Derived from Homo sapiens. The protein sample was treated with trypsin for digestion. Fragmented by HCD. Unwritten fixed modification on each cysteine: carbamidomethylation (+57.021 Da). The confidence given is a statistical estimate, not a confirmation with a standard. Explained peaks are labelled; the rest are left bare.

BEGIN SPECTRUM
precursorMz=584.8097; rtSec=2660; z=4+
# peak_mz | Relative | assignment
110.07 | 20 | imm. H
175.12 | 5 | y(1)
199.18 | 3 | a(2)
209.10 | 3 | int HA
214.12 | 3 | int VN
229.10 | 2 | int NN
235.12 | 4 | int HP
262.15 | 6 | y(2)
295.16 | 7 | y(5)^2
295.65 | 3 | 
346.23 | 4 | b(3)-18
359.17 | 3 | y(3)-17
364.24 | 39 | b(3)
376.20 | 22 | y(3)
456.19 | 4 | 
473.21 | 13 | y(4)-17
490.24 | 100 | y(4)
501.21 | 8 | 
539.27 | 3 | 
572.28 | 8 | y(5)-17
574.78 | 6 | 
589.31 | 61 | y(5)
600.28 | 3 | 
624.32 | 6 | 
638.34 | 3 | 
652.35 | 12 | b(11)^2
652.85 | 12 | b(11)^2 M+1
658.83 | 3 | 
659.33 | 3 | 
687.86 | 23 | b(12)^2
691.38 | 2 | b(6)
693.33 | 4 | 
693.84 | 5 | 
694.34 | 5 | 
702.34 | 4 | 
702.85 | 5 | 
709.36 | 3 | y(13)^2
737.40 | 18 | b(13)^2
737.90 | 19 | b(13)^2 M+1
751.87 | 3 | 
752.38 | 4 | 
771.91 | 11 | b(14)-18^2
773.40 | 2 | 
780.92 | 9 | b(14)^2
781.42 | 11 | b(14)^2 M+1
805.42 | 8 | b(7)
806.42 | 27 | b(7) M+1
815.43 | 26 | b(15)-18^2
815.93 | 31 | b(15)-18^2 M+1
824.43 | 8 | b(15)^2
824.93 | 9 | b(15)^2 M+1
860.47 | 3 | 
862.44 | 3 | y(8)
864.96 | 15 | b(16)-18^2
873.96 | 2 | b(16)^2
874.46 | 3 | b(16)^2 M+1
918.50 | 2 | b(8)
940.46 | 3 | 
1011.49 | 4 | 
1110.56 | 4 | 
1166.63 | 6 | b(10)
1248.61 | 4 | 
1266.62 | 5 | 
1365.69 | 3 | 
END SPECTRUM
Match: LIHPTENITFHAVSSVVNNSR with an M+1 precursor [90%]
Elemental formula: C102H163N31O32; Calculated mass: 2334.2080 Da; Intensity explained: 85%; Backbone bonds with an ion: 15 of 20; Source protein: Abasic site processing protein HMCES (HMCES, Q96FZ2); Observed mass: 2335.210 Da (M+1 peak)